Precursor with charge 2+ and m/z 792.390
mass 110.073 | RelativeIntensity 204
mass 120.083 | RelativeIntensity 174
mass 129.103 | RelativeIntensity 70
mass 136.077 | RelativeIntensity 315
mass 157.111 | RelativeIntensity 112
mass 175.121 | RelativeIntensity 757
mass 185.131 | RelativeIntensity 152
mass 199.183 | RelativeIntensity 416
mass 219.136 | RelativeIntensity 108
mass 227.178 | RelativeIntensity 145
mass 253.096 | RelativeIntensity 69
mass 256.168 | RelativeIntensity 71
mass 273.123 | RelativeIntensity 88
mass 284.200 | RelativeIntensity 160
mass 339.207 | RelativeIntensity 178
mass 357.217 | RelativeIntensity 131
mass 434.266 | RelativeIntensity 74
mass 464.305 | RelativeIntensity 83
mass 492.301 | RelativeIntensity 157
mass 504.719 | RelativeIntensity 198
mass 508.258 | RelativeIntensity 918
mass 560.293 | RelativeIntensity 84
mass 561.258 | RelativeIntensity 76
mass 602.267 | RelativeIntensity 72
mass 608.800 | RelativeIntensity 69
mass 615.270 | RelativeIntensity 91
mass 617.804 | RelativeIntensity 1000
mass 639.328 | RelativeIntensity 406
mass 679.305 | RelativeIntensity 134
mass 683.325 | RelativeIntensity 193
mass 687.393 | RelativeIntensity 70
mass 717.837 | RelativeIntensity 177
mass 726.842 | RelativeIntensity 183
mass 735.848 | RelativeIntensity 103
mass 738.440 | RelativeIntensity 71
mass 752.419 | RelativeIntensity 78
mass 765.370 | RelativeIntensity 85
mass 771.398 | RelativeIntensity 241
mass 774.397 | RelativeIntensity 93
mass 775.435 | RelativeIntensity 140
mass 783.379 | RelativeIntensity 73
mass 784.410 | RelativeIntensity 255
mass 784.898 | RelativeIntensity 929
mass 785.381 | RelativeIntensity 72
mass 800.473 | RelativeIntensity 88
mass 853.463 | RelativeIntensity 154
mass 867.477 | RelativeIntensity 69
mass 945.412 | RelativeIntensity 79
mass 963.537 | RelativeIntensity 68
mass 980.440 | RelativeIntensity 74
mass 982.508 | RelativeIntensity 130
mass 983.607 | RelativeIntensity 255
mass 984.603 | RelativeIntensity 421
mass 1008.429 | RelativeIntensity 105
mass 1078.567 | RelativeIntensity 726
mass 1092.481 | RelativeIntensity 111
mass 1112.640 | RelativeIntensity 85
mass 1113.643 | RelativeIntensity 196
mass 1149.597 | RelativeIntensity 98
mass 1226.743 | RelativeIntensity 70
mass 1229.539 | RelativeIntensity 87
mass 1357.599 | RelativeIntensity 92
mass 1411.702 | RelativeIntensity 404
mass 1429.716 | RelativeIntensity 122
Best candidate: LIGAHFVEN[+0.9840]HDMSL, 0.99
Elemental formula: C70H106N18O22S
Bond coverage: 13 of 13
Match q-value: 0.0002
Matched peaks: 110.073 imm H, 120.083 imm F, 199.183 a2, 219.136 y2, 227.178 b2, 284.200 b3, 464.305 a5, 492.301 b5, 560.293 b10++, 602.267 y5, 608.800 b11-H2O++, 615.270 y10++, 617.804 b11++, 679.305 y12++, 683.325 b12++, 717.837 b13-H2O++, 726.842 b13++, 735.848 y13++, 738.440 b7, 783.379 precursor-H2O++, 867.477 b8, 945.412 y8, 982.508 b9, 1092.481 y9, 1229.539 y10, 1357.599 y12

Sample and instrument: The sample: material: bacterial cells; medium: meat simulation medium; time: exponential growth phase. Peptides were generated by digestion with trypsin. MS/MS on Q Exactive HF-X, fragmentation by HCD.